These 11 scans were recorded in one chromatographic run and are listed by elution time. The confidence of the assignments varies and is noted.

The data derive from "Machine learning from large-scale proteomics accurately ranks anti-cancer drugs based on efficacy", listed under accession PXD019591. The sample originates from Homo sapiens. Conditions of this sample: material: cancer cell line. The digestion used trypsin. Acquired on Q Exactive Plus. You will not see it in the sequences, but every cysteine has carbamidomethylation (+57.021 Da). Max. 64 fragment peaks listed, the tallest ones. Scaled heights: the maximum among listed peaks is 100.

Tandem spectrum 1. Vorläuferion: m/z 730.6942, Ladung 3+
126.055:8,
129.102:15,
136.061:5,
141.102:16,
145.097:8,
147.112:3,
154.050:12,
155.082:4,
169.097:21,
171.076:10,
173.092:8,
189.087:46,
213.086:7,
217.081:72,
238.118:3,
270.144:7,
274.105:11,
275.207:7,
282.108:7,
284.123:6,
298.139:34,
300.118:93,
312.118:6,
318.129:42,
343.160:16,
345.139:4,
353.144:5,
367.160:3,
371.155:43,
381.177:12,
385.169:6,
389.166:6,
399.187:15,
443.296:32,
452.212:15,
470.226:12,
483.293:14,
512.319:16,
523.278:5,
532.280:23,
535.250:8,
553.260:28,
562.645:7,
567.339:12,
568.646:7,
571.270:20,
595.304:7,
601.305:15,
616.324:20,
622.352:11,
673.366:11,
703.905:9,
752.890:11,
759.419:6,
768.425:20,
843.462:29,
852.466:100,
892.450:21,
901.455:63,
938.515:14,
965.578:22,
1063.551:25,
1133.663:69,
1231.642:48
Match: SETAPAETATPAPVEKS[Phospho]PAKK
Confidence: very high, 99%
Next best: n/a
Interpreted peaks:
m/z 147.11: y1
m/z 275.21: y2
m/z 443.30: y4
m/z 1063.55: y9
m/z 532.28: y9(2+)
m/z 1231.64: y11
m/z 616.32: y11(2+)
m/z 752.89: y14(2+)
m/z 901.46: y17(2+)
m/z 217.08: b2
m/z 318.13: b3
m/z 389.17: b4
m/z 129.10: y1-18
m/z 512.32: y5-98
m/z 965.58: y9-98
m/z 483.29: y9-98(2+)
m/z 523.28: y9-18(2+)
m/z 1133.66: y11-98
m/z 567.34: y11-98(2+)
m/z 703.91: y14-98(2+)
m/z 768.43: y15-98(2+)
m/z 852.47: y17-98(2+)
m/z 892.45: y17-18(2+)
m/z 938.52: y19-98(2+)
m/z 300.12: b3-18
m/z 371.16: b4-18
m/z 189.09: a2
m/z 141.10: internal AP-28
m/z 145.10: internal TA-28
m/z 155.08: internal TA-18
m/z 169.10: internal AP
m/z 173.09: internal TA
m/z 270.14: internal TAP
m/z 298.14: internal PAE
m/z 399.19: internal ETAP
m/z 470.23: internal PAETA
m/z 571.27: internal PAETAT
m/z 622.35: internal PAPVEK

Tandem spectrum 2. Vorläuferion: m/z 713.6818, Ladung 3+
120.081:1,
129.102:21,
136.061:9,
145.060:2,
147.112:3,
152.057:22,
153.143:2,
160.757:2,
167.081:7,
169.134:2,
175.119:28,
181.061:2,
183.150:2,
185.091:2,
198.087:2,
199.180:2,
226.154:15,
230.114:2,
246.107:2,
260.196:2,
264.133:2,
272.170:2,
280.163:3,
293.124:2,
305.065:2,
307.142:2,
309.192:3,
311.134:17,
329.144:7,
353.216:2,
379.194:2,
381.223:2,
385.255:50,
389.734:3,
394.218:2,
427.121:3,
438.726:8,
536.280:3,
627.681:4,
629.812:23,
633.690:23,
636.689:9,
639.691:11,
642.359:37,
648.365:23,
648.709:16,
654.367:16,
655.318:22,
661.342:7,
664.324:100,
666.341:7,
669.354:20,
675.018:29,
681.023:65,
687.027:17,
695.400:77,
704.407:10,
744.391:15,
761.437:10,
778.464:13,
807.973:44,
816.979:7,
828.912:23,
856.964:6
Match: SGTT[Phospho]PKPVINSTPGRT[Phospho]PLR
Confidence: high, 85%
Next best: n/a
Interpreted peaks:
m/z 175.12: y1
m/z 385.26: y3
m/z 438.73: y7(2+)
m/z 744.39: y13(2+)
m/z 856.96: y15(2+)
m/z 145.06: b2
m/z 246.11: b3
m/z 427.12: b4
m/z 778.46: y7-98
m/z 389.73: y7-98(2+)
m/z 695.40: y13-98(2+)
m/z 807.97: y15-98(2+)
m/z 329.14: b4-98
m/z 828.91: b16-98(2+)
m/z 681.02: parent-98(3+)

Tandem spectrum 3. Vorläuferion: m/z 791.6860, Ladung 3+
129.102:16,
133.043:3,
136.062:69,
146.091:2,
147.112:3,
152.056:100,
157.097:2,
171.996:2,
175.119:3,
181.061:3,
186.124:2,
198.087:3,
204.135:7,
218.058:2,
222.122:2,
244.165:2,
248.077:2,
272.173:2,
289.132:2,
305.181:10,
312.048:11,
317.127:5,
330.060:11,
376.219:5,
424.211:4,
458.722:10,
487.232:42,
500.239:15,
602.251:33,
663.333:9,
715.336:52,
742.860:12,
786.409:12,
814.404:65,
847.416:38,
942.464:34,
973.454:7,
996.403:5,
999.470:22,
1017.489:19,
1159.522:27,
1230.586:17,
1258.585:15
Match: RQDSDLVQCGVTS[Phospho]PSSAEATGK
Confidence: very high, 99%
Next best: n/a
Interpreted peaks:
m/z 147.11: y1
m/z 204.14: y2
m/z 305.18: y3
m/z 376.22: y4
m/z 663.33: y7
m/z 847.42: y9
m/z 424.21: y9(2+)
m/z 487.23: b4
m/z 602.25: b5
m/z 715.34: b6
m/z 814.40: b7
m/z 942.46: b8
m/z 1159.52: b10
m/z 1258.59: b11
m/z 129.10: y1-18
m/z 186.12: y2-18
m/z 996.40: y10-18
m/z 458.72: y10-98(2+)
m/z 1017.49: y11-98
m/z 786.41: a7
m/z 1230.59: a11
m/z 157.10: internal GV
m/z 218.06: internal CG
m/z 317.13: internal CGV
m/z 133.04: immonium C(cam)

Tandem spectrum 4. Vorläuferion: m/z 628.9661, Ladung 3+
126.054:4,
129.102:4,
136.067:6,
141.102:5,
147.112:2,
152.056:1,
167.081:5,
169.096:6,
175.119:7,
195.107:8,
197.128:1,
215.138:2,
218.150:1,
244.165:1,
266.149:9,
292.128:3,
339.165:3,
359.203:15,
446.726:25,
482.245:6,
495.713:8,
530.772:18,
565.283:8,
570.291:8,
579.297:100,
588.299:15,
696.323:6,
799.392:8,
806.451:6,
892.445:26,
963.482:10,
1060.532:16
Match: TAS[Phospho]TLLKPAPSGLPS[Phospho]ER
Confidence: very low, 20%
Next best: T[Phospho]ASTLLKPAPSGLPS[Phospho]ER (very low, 20%); T[Phospho]ASTLLKPAPS[Phospho]GLPSER (very low, 15%); TAS[Phospho]TLLKPAPS[Phospho]GLPSER (very low, 15%)
The doubt is over which residue is modified.
Interpreted peaks, taking the likeliest candidate:
m/z 175.12: y1
m/z 892.45: b8
m/z 446.73: b8(2+)
m/z 963.48: b9
m/z 482.25: b9(2+)
m/z 1060.53: b10
m/z 530.77: b10(2+)
m/z 565.28: b11-18(2+)
m/z 266.15: internal PAP

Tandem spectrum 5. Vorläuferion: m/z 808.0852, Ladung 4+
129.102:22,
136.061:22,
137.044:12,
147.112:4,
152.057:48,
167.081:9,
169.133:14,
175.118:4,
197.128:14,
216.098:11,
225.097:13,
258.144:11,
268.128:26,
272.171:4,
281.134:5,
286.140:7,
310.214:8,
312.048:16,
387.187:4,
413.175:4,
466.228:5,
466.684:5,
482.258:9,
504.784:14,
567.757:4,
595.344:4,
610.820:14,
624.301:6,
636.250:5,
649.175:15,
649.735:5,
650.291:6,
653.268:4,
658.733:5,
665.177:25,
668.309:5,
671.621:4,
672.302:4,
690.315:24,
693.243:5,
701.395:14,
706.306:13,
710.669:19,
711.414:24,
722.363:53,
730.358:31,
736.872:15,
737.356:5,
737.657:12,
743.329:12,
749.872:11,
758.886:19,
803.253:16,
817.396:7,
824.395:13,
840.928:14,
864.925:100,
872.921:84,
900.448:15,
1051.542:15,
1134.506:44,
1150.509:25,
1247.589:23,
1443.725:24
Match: SHM[Oxidation]S[Phospho]GS[Phospho]PGPGGSNTAPSTPVIGGSDKPGMEEK
Confidence: low, 60%
Next best: SHMS[Phospho]GS[Phospho]PGP[Oxidation]GGSNTAPSTPVIGGSDKPGMEEK (very low, 5%); SHM[Oxidation]SGS[Phospho]PGPGGS[Phospho]NTAPSTPVIGGSDKPGMEEK (very low, 5%); S[Phospho]HM[Oxidation]SGS[Phospho]PGPGGSNTAPSTPVIGGSDKPGMEEK (very low, 5%)
The doubt is over which residue is modified.
Interpreted peaks, taking the likeliest candidate:
m/z 147.11: y1
m/z 690.32: y6
m/z 1134.51: y11
m/z 567.76: y11(2+)
m/z 1247.59: y12
m/z 624.30: y12(2+)
m/z 1443.73: y14
m/z 722.36: y14(2+)
m/z 864.93: y17(2+)
m/z 900.45: y18(2+)
m/z 225.10: b2
m/z 129.10: y1-18
m/z 258.14: y2-18
m/z 387.19: y3-18
m/z 672.30: y6-18
m/z 665.18: b6-98
m/z 268.13: internal PST-18
m/z 286.14: internal PST
m/z 310.21: internal PVI
m/z 413.18: internal PGGSN
m/z 482.26: internal PSTPV
m/z 595.34: internal PSTPVI

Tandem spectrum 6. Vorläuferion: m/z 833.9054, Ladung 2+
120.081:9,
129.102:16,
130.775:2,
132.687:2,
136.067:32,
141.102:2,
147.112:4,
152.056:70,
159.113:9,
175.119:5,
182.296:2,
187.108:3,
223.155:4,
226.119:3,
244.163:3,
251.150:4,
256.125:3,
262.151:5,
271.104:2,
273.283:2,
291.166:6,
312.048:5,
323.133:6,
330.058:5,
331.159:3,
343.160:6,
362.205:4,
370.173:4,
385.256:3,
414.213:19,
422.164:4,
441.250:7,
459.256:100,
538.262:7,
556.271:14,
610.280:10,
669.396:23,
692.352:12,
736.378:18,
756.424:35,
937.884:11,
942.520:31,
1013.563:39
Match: SVS[Phospho]SNVASVSPIPAGSK
Confidence: low, 60%
Next best: SVSS[Phospho]NVASVSPIPAGSK (very low, 30%); S[Phospho]VSSNVASVSPIPAGSK (very low, 10%)
The doubt is over which residue is modified.
Interpreted peaks, taking the likeliest candidate:
m/z 147.11: y1
m/z 291.17: y3
m/z 362.21: y4
m/z 459.26: y5
m/z 669.40: y7
m/z 756.42: y8
m/z 942.52: y10
m/z 1013.56: y11
m/z 187.11: b2
m/z 129.10: y1-18
m/z 441.25: y5-18
m/z 256.13: b3-98
m/z 343.16: b4-98
m/z 556.27: b6-98
m/z 159.11: a2
m/z 226.12: internal PAG

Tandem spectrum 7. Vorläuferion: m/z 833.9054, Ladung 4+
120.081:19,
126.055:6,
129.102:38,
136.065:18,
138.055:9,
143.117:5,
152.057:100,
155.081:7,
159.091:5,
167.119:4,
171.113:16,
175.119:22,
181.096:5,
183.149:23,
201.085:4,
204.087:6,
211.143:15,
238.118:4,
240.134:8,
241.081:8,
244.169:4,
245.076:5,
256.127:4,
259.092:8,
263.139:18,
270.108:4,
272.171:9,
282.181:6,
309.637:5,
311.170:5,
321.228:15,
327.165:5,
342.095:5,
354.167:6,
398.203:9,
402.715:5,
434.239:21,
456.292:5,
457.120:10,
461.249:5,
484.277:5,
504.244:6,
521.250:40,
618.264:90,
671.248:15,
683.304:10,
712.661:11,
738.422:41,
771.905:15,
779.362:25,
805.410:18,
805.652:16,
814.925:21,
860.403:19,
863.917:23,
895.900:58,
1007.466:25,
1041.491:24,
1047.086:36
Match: KPLS[Phospho]PVRDNIQLTPEAEEDIFNKPECGR
Confidence: low, 50%
Next best: KPLSPVRDNIQLT[Phospho]PEAEEDIFNKPECGR (very low, 10%)
The doubt is over which residue is modified.
Interpreted peaks, taking the likeliest candidate:
m/z 175.12: y1
m/z 618.26: y5
m/z 309.64: y5(2+)
m/z 860.40: y7
m/z 1007.47: y8
m/z 504.24: y8(2+)
m/z 895.90: y15(2+)
m/z 771.91: b13(2+)
m/z 321.23: b3-18
m/z 671.25: internal PEAEED
m/z 120.08: immonium F

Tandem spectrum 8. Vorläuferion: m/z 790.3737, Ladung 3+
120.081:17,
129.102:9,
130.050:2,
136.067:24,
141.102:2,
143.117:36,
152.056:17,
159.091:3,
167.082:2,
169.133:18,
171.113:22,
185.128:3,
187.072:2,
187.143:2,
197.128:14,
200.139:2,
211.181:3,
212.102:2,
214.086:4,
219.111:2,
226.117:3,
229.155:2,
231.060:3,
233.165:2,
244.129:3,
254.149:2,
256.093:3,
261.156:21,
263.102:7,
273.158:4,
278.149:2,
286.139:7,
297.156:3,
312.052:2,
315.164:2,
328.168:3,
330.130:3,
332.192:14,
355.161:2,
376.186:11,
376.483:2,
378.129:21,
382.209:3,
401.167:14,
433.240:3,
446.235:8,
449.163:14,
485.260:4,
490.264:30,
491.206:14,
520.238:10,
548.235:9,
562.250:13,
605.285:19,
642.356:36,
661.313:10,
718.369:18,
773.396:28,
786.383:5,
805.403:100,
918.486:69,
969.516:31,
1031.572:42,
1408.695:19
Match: EGSYSSLS[Phospho]PPTLTPVMPVNAGGK
Confidence: very low, 25%
Next best: EGSYSSLSPPTLT[Phospho]PVMPVNAGGK (very low, 20%); EGSY[Phospho]SSLSPPTLTPVMPVNAGGK (very low, 10%); EGSYSS[Phospho]LSPPTLTPVMPVNAGGK (very low, 10%)
The doubt is over which residue is modified.
Interpreted peaks, taking the likeliest candidate:
m/z 261.16: y3
m/z 332.19: y4
m/z 446.24: y5
m/z 273.16: y6(2+)
m/z 642.36: y7
m/z 773.40: y8
m/z 969.52: y10
m/z 485.26: y10(2+)
m/z 187.07: b2
m/z 129.10: y1-18
m/z 244.13: y3-17
m/z 315.16: y4-17
m/z 256.09: b3-18

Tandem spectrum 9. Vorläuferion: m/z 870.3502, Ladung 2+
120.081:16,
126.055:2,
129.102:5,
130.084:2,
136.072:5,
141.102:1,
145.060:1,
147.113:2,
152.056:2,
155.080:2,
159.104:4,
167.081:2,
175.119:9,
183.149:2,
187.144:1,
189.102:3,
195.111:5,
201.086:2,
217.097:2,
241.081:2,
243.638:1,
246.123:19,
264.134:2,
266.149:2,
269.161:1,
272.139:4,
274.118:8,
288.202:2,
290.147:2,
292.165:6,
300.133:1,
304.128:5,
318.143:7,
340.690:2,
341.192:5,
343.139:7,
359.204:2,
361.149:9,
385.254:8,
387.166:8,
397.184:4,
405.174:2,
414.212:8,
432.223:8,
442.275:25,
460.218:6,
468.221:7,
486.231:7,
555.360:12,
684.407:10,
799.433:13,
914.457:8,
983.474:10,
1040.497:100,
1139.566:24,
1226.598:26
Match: TS[Phospho]FSVGS[Phospho]DDELGPIR
Confidence: moderate, 65%
Next best: T[Phospho]SFSVGS[Phospho]DDELGPIR (very low, 30%)
The doubt is over which residue is modified.
Interpreted peaks, taking the likeliest candidate:
m/z 175.12: y1
m/z 288.20: y2
m/z 385.25: y3
m/z 442.28: y4
m/z 555.36: y5
m/z 684.41: y6
m/z 799.43: y7
m/z 914.46: y8
m/z 983.47: y9-98
m/z 1040.50: y10-98
m/z 1139.57: y11-98
m/z 1226.60: y12-98
m/z 318.14: b3-98
m/z 405.17: b4-98
m/z 155.08: internal GP
m/z 120.08: immonium F

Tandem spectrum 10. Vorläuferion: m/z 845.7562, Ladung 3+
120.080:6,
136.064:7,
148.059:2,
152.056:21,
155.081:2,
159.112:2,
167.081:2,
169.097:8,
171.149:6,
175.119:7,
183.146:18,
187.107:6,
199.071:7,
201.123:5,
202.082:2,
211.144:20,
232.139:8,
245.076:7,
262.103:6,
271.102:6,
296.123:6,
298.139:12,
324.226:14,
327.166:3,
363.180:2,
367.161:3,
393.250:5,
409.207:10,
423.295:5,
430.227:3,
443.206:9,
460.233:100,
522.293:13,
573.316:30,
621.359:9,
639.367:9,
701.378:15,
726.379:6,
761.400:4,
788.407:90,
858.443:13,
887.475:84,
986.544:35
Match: VSEPLLSATSAS[Phospho]PTQVVSQLPMGR
Confidence: moderate, 75%
Next best: VSEPLLSATS[Phospho]ASPTQVVSQLPMGR (very low, 5%)
The doubt is over which residue is modified.
Interpreted peaks, taking the likeliest candidate:
m/z 175.12: y1
m/z 232.14: y2
m/z 363.18: y3
m/z 460.23: y4
m/z 573.32: y5
m/z 701.38: y6
m/z 788.41: y7
m/z 887.48: y8
m/z 986.54: y9
m/z 187.11: b2
m/z 639.37: b6
m/z 443.21: y4-17
m/z 169.10: b2-18
m/z 298.14: b3-18
m/z 621.36: b6-18
m/z 159.11: a2
m/z 201.12: internal LS
m/z 211.14: internal PL
m/z 324.23: internal PLL
m/z 327.17: internal PTQ

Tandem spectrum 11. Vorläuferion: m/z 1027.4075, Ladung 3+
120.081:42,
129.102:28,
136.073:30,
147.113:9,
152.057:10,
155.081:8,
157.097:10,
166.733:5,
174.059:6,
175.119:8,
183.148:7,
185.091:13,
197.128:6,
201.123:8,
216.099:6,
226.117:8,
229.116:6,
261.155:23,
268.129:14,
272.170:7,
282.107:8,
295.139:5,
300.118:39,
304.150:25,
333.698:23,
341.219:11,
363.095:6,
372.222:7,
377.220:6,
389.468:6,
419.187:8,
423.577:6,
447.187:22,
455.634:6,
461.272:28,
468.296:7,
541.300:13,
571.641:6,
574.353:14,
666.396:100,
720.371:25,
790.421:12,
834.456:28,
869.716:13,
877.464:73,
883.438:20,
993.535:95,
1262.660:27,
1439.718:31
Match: DSDCS[Phospho]SLCTSESMDYGTNLSTDLSLNK
Confidence: very low, 20%
Next best: DS[Phospho]DCSSLCTSESMDYGTNLSTDLSLNK (very low, 20%); DSDCSS[Phospho]LCTSESMDYGTNLSTDLSLNK (very low, 15%); DSDCSSLCTSESMDY[Phospho]GTNLSTDLSLNK (very low, 10%)
The doubt is over which residue is modified.
Interpreted peaks, taking the likeliest candidate:
m/z 147.11: y1
m/z 261.16: y2
m/z 461.27: y4
m/z 574.35: y5
m/z 790.42: y7
m/z 877.46: y8
m/z 1262.66: y12
m/z 129.10: y1-18
m/z 363.10: internal SDC
m/z 136.07: immonium Y